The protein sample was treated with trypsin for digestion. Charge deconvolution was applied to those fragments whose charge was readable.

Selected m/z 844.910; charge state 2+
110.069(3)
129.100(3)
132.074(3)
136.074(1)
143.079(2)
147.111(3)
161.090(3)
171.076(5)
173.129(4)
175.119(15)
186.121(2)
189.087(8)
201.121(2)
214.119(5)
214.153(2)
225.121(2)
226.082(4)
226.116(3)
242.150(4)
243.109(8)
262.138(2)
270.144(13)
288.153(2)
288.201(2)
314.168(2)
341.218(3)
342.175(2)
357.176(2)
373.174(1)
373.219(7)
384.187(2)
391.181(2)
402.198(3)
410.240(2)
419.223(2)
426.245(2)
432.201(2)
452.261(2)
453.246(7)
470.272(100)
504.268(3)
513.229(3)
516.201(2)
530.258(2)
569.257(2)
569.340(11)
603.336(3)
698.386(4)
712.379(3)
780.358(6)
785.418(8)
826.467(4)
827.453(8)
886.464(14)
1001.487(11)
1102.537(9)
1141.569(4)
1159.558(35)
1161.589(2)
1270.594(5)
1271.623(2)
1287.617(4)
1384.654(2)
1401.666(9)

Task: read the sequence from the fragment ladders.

The precursor at m/z 844.910 with charge 2+ has a neutral mass of 1687.805 Da.

y ladder, read from the C-terminal end, beginning with water plus a proton (19.018):
y1 175.119: +156.101 = R
y3 373.219: +198.100 = a gap that fits P + T (order open)
y4 470.272: +97.053 = P
y5 569.340: +99.068 = V
y6 698.386: +129.046 = E
y7 785.418: +87.032 = S
y8 886.464: +101.046 = T
y9 1001.487: +115.023 = D
y10 1102.537: +101.050 = T
y11 1159.558: +57.021 = G
y12 1287.617: +128.059 = Q
y13 1401.666: +114.049 = N
Delta mass, final y ion to intact peptide (MH+): 287.15 = a gap that fits M + R, or T + W (order open)

Reading the b ions from the N-terminus, with a proton (1.007) as the start:
b2 189.087: +188.080 = a gap that fits G + M, or S + T (order open)
b3 288.153: +99.066 = V
b4 402.198: +114.045 = N
b5 530.258: +128.060 = Q

These steps get as far as {188.080}VNQGTDTSEVP{198.100}R, leaving the gaps open.

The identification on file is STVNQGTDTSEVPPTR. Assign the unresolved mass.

188.080 = ST (calculated 188.080)
198.100 = PT (calculated 198.100)
The whole peptide comes to 1687.801 Da, against 1687.805 measured.

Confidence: 99%
Assigned peaks: 161.090: a2; 171.076: b2-H2O; 173.129: internal TV-CO; 175.119: y1; 189.087: b2; 201.121: internal TV; 214.119: internal VN; 243.109: internal NQ; 270.144: b3-H2O; 288.153: b3; 342.175: internal VNQ; 373.219: y3; 384.187: b4-H2O; 402.198: b4; 452.261: y4-H2O; 453.246: y4-NH3; 470.272: y4; 513.229: b5-NH3; 530.258: b5; 569.340: y5; 698.386: y6; 785.418: y7; 886.464: y8; 1001.487: y9; 1102.537: y10; 1159.558: y11; 1270.594: y12-NH3; 1287.617: y12; 1401.666: y13